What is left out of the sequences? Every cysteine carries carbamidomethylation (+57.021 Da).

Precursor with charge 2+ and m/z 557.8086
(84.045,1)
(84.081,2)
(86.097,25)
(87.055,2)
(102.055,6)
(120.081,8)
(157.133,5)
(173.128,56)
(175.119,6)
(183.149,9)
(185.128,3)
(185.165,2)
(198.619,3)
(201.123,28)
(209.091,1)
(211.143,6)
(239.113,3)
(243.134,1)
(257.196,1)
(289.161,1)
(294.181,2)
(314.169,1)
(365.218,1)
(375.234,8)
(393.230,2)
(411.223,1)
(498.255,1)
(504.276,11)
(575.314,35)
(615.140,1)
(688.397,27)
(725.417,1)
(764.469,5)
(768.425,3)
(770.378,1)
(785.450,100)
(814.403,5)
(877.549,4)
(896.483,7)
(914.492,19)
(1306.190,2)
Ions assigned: immonium E-H2O 84.045, immonium L/I 86.097, immonium E 102.055, int. LA-CO 157.133, a2 173.128, y1 175.119, int. PL-CO 183.149, int. LA 185.128, b2 201.123, int. PL 211.143, int. LE 243.134, int. LAE 314.169, y3 375.234, y7++ 393.230, int. EPLA 411.223, int. PLAES 498.255, y4 504.276, y5 575.314, y6 688.397, y7-NH3 768.425, y7 785.450, y8-H2O 896.483, y8 914.492
Hits:
1. SLEPLAESLR | 0.99
Calculated mass: 1113.6030 Da; Precursor mass error: -0.3 ppm; Matched intensity: 89%; Bonds covered: 7 of 9; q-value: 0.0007; Precursor neutral mass: 1113.603 Da; Order taken from the database: S1-L2, S8-L9

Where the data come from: Sampled organism(s): Schistosoma mansoni. The sample: material: esophageal fragment of adult worm; time: adult, 45 days after mouse infection. Proteins were digested with trypsin. Measured on Q Exactive HF.